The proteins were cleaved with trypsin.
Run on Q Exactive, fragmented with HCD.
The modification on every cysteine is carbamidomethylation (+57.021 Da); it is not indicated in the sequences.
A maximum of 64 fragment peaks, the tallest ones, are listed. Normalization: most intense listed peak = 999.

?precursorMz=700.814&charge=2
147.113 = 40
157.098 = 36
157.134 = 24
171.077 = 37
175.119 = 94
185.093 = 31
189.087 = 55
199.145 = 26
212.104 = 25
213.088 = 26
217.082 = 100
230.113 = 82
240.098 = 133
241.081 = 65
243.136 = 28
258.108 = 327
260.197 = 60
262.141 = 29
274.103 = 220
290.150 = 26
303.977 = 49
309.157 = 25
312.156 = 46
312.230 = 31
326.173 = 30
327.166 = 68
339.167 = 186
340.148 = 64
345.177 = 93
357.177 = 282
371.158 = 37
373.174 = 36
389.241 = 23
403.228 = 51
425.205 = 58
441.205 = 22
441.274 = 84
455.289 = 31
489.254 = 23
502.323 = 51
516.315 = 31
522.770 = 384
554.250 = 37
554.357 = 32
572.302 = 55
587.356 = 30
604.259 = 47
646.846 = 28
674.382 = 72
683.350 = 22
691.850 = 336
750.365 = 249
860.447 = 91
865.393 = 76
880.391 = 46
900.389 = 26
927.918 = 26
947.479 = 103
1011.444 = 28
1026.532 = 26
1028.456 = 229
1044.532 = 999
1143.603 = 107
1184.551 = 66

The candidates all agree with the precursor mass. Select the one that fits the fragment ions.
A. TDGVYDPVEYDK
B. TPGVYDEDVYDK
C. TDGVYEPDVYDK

A.

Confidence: very strong
Peak assignments:
147.113,y1
262.141,y2
425.205,y3
554.250,y4
750.365,y6
865.393,y7
1028.456,y8
1184.551,y10
217.082,b2
274.103,b3
373.174,b4
1011.444,y8-NH3
189.087,a2
345.177,a4
312.156,DPV internal
326.173,PVE internal
604.259,PVEYD internal